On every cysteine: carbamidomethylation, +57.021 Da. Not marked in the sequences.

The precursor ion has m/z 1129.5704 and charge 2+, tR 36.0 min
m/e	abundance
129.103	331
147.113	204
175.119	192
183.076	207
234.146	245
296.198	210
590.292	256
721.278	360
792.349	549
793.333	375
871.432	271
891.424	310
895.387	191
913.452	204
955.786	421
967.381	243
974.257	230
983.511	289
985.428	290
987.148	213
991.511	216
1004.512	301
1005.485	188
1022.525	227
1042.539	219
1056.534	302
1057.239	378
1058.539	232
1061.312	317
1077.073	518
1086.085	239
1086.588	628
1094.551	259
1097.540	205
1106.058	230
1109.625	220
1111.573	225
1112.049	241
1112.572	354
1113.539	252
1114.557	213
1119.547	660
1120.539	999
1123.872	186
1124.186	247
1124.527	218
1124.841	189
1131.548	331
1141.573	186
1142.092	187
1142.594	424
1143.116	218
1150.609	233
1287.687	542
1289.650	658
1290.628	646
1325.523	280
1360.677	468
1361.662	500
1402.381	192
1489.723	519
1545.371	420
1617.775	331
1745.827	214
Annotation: y1 175.119, y5 590.292, y7 792.349, y8 891.424, y9 1004.512, y10 1119.547, y12 1289.650, y13 1360.677, b3-H2O 296.198, precursor-H2O++ 1120.539
Match: LSLAEQQQAGIDIVSDGEQTR
Confidence in the match: high, 90%
Chemical formula: C93H156N28O37
Calculated mass: 2257.1186 Da
Precursor mass error: +3.4 ppm
Order taken from the database: L1-Q8, G10-I11, S15-D16, G17-T20

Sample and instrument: Proteolysis: trypsin. MS/MS on LTQ Orbitrap Elite, fragmentation by HCD.